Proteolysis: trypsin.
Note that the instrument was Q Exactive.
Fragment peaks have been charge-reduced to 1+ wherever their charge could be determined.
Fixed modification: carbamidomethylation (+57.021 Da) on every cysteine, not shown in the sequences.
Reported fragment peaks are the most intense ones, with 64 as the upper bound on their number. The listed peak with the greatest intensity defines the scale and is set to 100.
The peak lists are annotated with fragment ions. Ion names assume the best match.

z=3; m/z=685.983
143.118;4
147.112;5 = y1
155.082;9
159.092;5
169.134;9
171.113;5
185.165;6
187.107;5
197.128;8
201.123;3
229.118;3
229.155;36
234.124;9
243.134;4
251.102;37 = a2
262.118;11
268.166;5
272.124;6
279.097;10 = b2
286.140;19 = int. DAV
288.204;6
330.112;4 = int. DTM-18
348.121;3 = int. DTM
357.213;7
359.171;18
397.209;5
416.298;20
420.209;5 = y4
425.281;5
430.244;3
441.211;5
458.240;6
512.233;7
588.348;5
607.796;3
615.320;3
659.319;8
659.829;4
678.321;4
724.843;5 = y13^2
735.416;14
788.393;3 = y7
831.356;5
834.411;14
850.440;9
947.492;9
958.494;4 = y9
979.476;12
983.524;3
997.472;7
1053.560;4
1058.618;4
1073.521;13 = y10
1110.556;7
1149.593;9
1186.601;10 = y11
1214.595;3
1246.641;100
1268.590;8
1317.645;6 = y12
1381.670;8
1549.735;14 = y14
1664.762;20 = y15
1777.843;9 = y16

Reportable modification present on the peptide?
Nope.

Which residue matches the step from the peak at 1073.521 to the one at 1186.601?
They sit 113.080 apart, and that matches leucine or isoleucine (L/I) (residue mass 113.084).

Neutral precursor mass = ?
2054.927 Da = 3 × (m/z − 1.00728).

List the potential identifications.
DYIDTMMIDAVRPDEGSK (high)

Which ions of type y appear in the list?
y1, y4, y7, y9, y10, y11, y12, y13, y14, y15 and y16.

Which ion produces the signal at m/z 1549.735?
m/z 1549.735 is identified as y14, representing the last 14 residues (TMMIDAVRPDEGSK), charge 1+.

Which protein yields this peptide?
Beta-chimaerin (NEMVEDRAFT_v1g101727, A7S254), residues 128 to 145.